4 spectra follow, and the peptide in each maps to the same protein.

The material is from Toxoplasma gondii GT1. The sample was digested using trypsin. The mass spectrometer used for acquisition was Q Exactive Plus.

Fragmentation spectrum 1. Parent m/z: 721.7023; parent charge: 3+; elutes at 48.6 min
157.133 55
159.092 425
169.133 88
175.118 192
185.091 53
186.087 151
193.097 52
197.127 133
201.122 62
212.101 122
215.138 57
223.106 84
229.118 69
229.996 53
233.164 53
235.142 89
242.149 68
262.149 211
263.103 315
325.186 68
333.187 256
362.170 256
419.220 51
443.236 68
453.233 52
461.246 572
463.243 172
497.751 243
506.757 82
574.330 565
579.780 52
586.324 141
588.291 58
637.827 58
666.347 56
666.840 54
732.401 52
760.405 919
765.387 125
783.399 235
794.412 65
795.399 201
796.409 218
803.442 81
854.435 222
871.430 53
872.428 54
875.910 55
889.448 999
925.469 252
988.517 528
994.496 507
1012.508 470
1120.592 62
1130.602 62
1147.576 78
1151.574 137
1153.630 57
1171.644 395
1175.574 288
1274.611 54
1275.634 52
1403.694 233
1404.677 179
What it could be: {"ETAREPVAASYVEWLQASR": "99%"}
Peak annotations:
157.133 55 unassigned
159.092 425 immonium W
169.133 88 internal PV-CO
175.118 192 y(1)
185.091 53 unassigned
186.087 151 unassigned
193.097 52 unassigned
197.127 133 internal PV
201.122 62 internal VE-CO
212.101 122 unassigned
215.138 57 unassigned
223.106 84 unassigned
229.118 69 internal VE
229.996 53 unassigned
233.164 53 unassigned
235.142 89 unassigned
242.149 68 internal LQ
262.149 211 y(2)
263.103 315 unassigned
325.186 68 unassigned
333.187 256 y(3)
362.170 256 unassigned
419.220 51 unassigned
443.236 68 y(4)-H2O
453.233 52 unassigned
461.246 572 y(4)
463.243 172 b(9)(2+)
497.751 243 b(10)-H2O(2+)
506.757 82 b(10)(2+)
574.330 565 y(5)
579.780 52 b(11)-NH3(2+)
586.324 141 unassigned
588.291 58 b(11)(2+)
637.827 58 b(12)(2+)
666.347 56 unassigned
666.840 54 unassigned
732.401 52 unassigned
760.405 919 y(6)
765.387 125 b(7)-H2O
783.399 235 b(7)
794.412 65 unassigned
795.399 201 unassigned
796.409 218 unassigned
803.442 81 unassigned
854.435 222 b(8)
871.430 53 y(7)-H2O
872.428 54 y(7)-NH3
875.910 55 unassigned
889.448 999 y(7)
925.469 252 b(9)
988.517 528 y(8)
994.496 507 b(10)-H2O
1012.508 470 b(10)
1120.592 62 unassigned
1130.602 62 unassigned
1147.576 78 a(11)
1151.574 137 y(9)
1153.630 57 unassigned
1171.644 395 unassigned
1175.574 288 b(11)
1274.611 54 unassigned
1275.634 52 unassigned
1403.694 233 b(13)
1404.677 179 unassigned

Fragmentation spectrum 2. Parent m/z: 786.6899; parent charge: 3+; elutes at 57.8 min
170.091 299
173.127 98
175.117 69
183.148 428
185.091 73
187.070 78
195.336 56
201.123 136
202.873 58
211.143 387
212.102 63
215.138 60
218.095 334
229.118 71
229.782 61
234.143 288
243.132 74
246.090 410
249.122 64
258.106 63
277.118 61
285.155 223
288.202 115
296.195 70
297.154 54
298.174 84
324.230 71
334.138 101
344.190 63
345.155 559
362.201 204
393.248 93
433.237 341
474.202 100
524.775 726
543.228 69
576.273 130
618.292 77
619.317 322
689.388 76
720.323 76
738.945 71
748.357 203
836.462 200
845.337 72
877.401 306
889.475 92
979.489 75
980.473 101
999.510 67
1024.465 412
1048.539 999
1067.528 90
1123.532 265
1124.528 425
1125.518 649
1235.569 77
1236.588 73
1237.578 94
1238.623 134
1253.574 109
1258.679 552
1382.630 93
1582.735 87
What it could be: {"NMVESSGASIEQTFEEWAQSK": "99%"}
Peak annotations:
170.091 299 unassigned
173.127 98 unassigned
175.117 69 unassigned
183.148 428 unassigned
185.091 73 unassigned
187.070 78 unassigned
195.336 56 unassigned
201.123 136 unassigned
202.873 58 unassigned
211.143 387 unassigned
212.102 63 unassigned
215.138 60 unassigned
218.095 334 a(2)
229.118 71 unassigned
229.782 61 unassigned
234.143 288 y(2)
243.132 74 unassigned
246.090 410 b(2)
249.122 64 unassigned
258.106 63 unassigned
277.118 61 unassigned
285.155 223 unassigned
288.202 115 unassigned
296.195 70 unassigned
297.154 54 unassigned
298.174 84 unassigned
324.230 71 unassigned
334.138 101 unassigned
344.190 63 y(3)-H2O
345.155 559 b(3)
362.201 204 y(3)
393.248 93 unassigned
433.237 341 y(4)
474.202 100 b(4)
524.775 726 unassigned
543.228 69 b(5)-H2O
576.273 130 unassigned
618.292 77 y(10)-H2O(2+)
619.317 322 y(5)
689.388 76 unassigned
720.323 76 unassigned
738.945 71 unassigned
748.357 203 y(6)
836.462 200 unassigned
845.337 72 b(9)-H2O
877.401 306 y(7)
889.475 92 unassigned
979.489 75 unassigned
980.473 101 unassigned
999.510 67 unassigned
1024.465 412 y(8)
1048.539 999 unassigned
1067.528 90 unassigned
1123.532 265 unassigned
1124.528 425 unassigned
1125.518 649 y(9)
1235.569 77 y(10)-H2O
1236.588 73 unassigned
1237.578 94 unassigned
1238.623 134 unassigned
1253.574 109 y(10)
1258.679 552 unassigned
1382.630 93 y(11)
1582.735 87 y(13)

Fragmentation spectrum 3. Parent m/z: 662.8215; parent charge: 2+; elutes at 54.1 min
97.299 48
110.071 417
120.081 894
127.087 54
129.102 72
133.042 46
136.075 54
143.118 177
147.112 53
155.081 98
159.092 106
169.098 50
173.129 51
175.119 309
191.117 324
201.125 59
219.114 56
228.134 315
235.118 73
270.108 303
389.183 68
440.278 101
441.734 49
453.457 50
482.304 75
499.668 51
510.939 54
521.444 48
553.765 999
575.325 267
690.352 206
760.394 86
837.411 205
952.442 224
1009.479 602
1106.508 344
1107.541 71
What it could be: {"AFPGDFDTWLR": "99%"}
Peak annotations:
97.299 48 unassigned
110.071 417 unassigned
120.081 894 immonium F
127.087 54 internal PG-CO
129.102 72 unassigned
133.042 46 unassigned
136.075 54 unassigned
143.118 177 unassigned
147.112 53 unassigned
155.081 98 internal PG
159.092 106 immonium W
169.098 50 unassigned
173.129 51 unassigned
175.119 309 y(1)
191.117 324 a(2)
201.125 59 unassigned
219.114 56 b(2)
228.134 315 unassigned
235.118 73 unassigned
270.108 303 internal PGD
389.183 68 unassigned
440.278 101 unassigned
441.734 49 unassigned
453.457 50 unassigned
482.304 75 unassigned
499.668 51 unassigned
510.939 54 unassigned
521.444 48 unassigned
553.765 999 y(9)(2+)
575.325 267 y(4)
690.352 206 y(5)
760.394 86 unassigned
837.411 205 y(6)
952.442 224 y(7)
1009.479 602 y(8)
1106.508 344 y(9)
1107.541 71 unassigned

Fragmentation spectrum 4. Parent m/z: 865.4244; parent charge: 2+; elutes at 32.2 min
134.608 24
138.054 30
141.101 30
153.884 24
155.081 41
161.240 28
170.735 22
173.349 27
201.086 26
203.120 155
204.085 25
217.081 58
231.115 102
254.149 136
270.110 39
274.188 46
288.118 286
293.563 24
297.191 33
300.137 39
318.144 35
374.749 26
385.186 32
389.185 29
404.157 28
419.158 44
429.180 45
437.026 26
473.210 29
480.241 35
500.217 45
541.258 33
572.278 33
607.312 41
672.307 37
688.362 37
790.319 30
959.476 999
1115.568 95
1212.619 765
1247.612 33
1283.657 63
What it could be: {"MVSEAPGVPSSPSTEVR": "99%"}
Peak annotations:
134.608 24 unassigned
138.054 30 unassigned
141.101 30 unassigned
153.884 24 unassigned
155.081 41 internal PG
161.240 28 unassigned
170.735 22 unassigned
173.349 27 unassigned
201.086 26 internal EA
203.120 155 a(2)
204.085 25 unassigned
217.081 58 internal SE
231.115 102 b(2)
254.149 136 internal PGV
270.110 39 internal SEA-H2O
274.188 46 y(2)
288.118 286 internal SEA
293.563 24 unassigned
297.191 33 unassigned
300.137 39 b(3)-H2O
318.144 35 b(3)
374.749 26 unassigned
385.186 32 unassigned
389.185 29 unassigned
404.157 28 unassigned
419.158 44 unassigned
429.180 45 b(4)-H2O
437.026 26 unassigned
473.210 29 unassigned
480.241 35 y(9)(2+)
500.217 45 b(5)-H2O
541.258 33 unassigned
572.278 33 unassigned
607.312 41 unassigned
672.307 37 b(7)
688.362 37 y(6)
790.319 30 unassigned
959.476 999 y(9)
1115.568 95 y(11)
1212.619 765 y(12)
1247.612 33 unassigned
1283.657 63 y(13)

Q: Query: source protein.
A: Uncharacterized protein (TGGT1_275650, A0A125YZ25).

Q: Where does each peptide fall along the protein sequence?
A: MVSEAPGVPSSPSTEVR (16-32), AFPGDFDTWLR (410-420), NMVESSGASIEQTFEEWAQSK (568-588), ETAREPVAASYVEWLQASR (849-867).

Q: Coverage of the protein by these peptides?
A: 68 of 877 residues; coverage 8%.